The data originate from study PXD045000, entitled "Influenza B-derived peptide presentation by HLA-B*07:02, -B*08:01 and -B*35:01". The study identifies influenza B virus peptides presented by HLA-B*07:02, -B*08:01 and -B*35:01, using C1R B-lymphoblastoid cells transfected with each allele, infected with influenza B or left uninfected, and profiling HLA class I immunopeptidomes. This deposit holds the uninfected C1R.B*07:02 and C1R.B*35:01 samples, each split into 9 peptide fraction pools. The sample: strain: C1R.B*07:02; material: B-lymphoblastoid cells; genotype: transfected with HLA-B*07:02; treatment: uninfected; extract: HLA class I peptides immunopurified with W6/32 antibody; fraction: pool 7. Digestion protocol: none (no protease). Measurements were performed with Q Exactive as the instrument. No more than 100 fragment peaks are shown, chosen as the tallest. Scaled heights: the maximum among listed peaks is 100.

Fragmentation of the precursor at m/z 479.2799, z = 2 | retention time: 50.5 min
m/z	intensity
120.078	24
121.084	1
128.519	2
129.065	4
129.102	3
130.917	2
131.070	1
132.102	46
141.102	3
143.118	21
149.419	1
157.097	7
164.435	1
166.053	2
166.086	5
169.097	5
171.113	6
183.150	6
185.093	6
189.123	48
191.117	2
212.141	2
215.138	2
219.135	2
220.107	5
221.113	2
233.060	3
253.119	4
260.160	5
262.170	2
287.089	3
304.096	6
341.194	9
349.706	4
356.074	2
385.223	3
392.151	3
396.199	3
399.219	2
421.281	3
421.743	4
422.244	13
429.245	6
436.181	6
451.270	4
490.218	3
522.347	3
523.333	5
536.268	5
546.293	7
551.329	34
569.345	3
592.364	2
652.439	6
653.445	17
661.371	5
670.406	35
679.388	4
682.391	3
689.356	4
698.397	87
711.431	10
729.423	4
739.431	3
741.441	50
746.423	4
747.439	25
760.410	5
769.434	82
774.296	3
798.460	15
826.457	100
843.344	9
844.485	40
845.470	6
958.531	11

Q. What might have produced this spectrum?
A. SPRPLFAGL
Probability correct: 99%

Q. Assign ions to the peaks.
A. 129.07 -> AG internal, 132.10 -> y1, 157.10 -> a2, 171.11 -> y2-H2O, 185.09 -> b2, 189.12 -> y2, 260.16 -> y3, 341.19 -> b3, 349.71 -> b6++, 385.22 -> b7++, 523.33 -> a5, 551.33 -> b5, 670.41 -> a6, 698.40 -> b6, 741.44 -> a7, 769.43 -> b7, 798.46 -> a8, 826.46 -> b8

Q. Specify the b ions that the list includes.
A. b2, b3, b5, b6, b7 and b8.

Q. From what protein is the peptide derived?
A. Protein YIPF6 (YIPF6, Q96EC8), residues 15 to 23.

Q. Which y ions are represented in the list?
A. y1, y2 and y3.

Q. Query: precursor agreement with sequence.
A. Calculated m/z 479.2795 implies an error of +0.9 ppm.